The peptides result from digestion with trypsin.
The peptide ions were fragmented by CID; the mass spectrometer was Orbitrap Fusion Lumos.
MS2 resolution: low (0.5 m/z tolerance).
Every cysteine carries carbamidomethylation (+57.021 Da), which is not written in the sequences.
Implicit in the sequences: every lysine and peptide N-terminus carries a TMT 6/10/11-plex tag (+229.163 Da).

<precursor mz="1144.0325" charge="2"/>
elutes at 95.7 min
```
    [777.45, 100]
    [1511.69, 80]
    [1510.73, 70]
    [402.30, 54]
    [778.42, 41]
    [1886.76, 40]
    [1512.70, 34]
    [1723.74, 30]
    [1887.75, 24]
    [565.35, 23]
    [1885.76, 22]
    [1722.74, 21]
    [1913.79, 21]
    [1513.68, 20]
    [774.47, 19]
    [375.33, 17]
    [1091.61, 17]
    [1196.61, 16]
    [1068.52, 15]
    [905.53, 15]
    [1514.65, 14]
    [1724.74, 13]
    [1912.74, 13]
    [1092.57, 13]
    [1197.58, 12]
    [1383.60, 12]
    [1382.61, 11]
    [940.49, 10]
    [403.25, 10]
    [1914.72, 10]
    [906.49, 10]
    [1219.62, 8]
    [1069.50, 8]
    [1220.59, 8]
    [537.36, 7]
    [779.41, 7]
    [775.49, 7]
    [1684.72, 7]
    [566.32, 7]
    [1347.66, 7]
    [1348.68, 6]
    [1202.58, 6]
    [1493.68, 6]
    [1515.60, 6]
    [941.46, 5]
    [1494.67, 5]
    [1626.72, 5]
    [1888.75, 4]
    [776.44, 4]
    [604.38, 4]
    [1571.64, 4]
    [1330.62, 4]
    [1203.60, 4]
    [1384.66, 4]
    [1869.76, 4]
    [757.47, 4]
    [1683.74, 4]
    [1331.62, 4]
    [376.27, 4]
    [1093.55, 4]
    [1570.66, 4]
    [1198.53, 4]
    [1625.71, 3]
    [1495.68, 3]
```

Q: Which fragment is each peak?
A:
375.33 y3
604.38 y5
774.47 y7
905.53 y8
1091.61 y9
1219.62 y10
1347.66 y11
1510.73 y12
1625.71 y13
1722.74 y14
1885.76 y15
402.30 b2
565.35 b3
777.45 b5
940.49 b6
1068.52 b7
1196.61 b8
1382.61 b9
1570.66 b11
1683.74 b12
757.47 y7-NH3
1202.58 y10-NH3
1330.62 y11-NH3
1493.68 y12-NH3
537.36 a3
376.27 y3 isotope
403.25 b2 isotope
566.32 b3 isotope
775.49 y7 isotope
778.42 b5 isotope
906.49 y8 isotope
941.46 b6 isotope
1069.50 b7 isotope
1092.57 y9 isotope
1197.58 b8 isotope
1203.60 y10-NH3 isotope
1220.59 y10 isotope
1331.62 y11-NH3 isotope
1348.68 y11 isotope
1494.67 y12-NH3 isotope
1511.69 y12 isotope
1571.64 b11 isotope

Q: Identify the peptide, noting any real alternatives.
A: GDYPDYQQWMGLNDSIR (prob. 99%)